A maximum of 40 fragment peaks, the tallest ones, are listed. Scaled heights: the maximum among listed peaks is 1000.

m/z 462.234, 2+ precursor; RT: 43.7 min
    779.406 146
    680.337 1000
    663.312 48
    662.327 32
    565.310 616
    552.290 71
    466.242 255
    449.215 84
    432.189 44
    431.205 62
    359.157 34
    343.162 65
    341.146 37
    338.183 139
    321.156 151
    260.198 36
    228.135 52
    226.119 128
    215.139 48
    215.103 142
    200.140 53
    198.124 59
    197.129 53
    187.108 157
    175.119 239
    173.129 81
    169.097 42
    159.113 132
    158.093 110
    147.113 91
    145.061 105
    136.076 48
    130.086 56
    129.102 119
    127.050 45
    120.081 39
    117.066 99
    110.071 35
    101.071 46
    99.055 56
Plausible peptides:
  GSVDVQYR (firm, 99%)
Modifications: none; Explained intensity: 82%; Backbone bonds with an ion: 6 of 7; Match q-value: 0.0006; Protein: Major outer membrane protein (HMPREF0397_1003, D5RCR8); Residues: 58-65
Peaks accounted for: y(1) 175.12, y(2) 338.18, y(3) 466.24, y(4) 565.31, y(5) 680.34, y(6) 779.41, b(2) 145.06, b(4) 359.16, y(1)-NH3 158.09, y(2)-NH3 321.16, y(3)-NH3 449.22, y(5)-H2O 662.33, y(5)-NH3 663.31, b(2)-H2O 127.05, b(3)-H2O 226.12, b(4)-H2O 341.15, a(2) 117.07, internal SV-CO 159.11, internal SV-H2O 169.10, internal SV 187.11, internal VQ-CO 200.14, internal VD 215.10, internal VQ 228.14, internal DVQ 343.16, Q immonium 101.07, Y immonium 136.08

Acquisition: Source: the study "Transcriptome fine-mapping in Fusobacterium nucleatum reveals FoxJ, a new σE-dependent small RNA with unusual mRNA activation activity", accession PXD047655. The sample was obtained from Fusobacterium nucleatum subsp. nucleatum ATCC 23726. Experimental condition: strain: ATCC 23726; material: cells; genome: NZ_CP028109.1. Digestion enzyme: trypsin. These are HCD spectra acquired on Orbitrap Fusion.